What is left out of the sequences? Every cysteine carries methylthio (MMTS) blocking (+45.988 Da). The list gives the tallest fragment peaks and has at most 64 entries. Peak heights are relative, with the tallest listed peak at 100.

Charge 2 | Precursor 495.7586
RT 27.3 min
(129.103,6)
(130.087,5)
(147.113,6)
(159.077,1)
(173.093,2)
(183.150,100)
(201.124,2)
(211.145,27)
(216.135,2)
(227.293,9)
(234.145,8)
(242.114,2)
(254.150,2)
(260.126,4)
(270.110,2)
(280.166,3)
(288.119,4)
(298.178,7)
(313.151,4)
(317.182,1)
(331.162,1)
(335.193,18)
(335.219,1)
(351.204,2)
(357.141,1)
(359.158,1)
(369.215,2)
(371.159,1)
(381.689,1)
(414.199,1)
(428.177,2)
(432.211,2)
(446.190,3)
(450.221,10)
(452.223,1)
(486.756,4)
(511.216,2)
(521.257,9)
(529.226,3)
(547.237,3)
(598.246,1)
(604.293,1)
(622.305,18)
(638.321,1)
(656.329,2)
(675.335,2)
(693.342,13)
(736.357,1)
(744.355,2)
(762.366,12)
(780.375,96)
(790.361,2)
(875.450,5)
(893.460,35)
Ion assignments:
y1: 147.113
y2: 234.145
y3: 335.193
y4: 450.221
y5: 521.257
y6: 622.305
y7: 693.342
y8: 780.375
y9: 893.460
b2: 211.145
b3: 298.178
b4: 369.215
b7: 656.329
y1-H2O: 129.103
y1-NH3: 130.087
y2-H2O: 216.135
y3-H2O: 317.182
y4-H2O: 432.211
y6-H2O: 604.293
y7-H2O: 675.335
y8-H2O: 762.366
y8-H2O²⁺: 381.689
y9-H2O: 875.450
b3-H2O: 280.166
b4-H2O: 351.204
b7-H2O: 638.321
a2: 183.150
p-H2O²⁺: 486.756
internal SA: 159.077
internal AT: 173.093
internal LS: 201.124
internal SAT-H2O: 242.114
internal SAT: 260.126
internal TAD-H2O: 270.110
internal TAD: 288.119
internal SATA: 331.162
internal ATAD: 359.158
Matches: {"PLSATADTSK": "99%"}
Modified residues: none | Elemental formula: C41H71N11O17 | Precursor error: -0.3 ppm | Share of listed intensity explained: 91% | Bond coverage: 9 of 9 | Protein match: UDP-glucuronate 4-epimerase 6 (GAE6, Q9LIS3) | Protein positions: 2-11 | Organism: Arabidopsis thaliana | Measured neutral mass: 989.503 Da | Stretches of unproven order: none

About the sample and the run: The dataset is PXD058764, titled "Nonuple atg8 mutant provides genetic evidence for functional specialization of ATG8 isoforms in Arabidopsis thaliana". In terms of species, the sample is from Arabidopsis thaliana. The digest was prepared with trypsin. The spectra come from Orbitrap Exploris 480, and fragmentation was by HCD.